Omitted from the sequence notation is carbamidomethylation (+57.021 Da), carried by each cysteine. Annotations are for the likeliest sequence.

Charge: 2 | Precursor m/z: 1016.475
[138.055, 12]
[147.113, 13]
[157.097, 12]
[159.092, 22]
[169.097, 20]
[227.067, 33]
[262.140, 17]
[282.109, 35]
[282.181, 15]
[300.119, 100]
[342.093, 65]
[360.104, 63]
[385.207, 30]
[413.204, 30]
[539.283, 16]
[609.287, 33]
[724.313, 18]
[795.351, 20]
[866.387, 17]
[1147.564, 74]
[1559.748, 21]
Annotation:
ion	m/z
y1 +K	147.113
y2 +D	262.140
y5 +FAE	609.287
y6 +D	724.313
y7 +A	795.351
y8 +A	866.387
y11 +PAL	1147.564
y15	1559.748
b3 +EDD	360.104
b2-H2O	227.067
b3-H2O	342.093
internal-PA	169.097
internal-PSD-H2O	282.109
internal-LPA	282.181
internal-PSD	300.119
internal-DLPS	413.204
internal-PALAAD	539.283
Peptide matches:
1. EDDLPSDLPALAADFAEDK 99%
Modified residues: none | Intensity explained: 89% | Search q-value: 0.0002 | From protein: Albumin (ALB, P35747) | Location: 318-336 | Species: Equus caballus | Observed mass: 2030.935 Da

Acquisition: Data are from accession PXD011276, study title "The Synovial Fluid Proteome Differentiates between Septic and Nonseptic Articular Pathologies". Species of origin: Equus caballus. Recorded for this sample: material: synovial fluid; health: healthy; collection: post mortem, abattoir; extract: ProteoMiner low-abundance protein enrichment, on-bead tryptic digest. The sample was digested using trypsin. The data come from Q Exactive.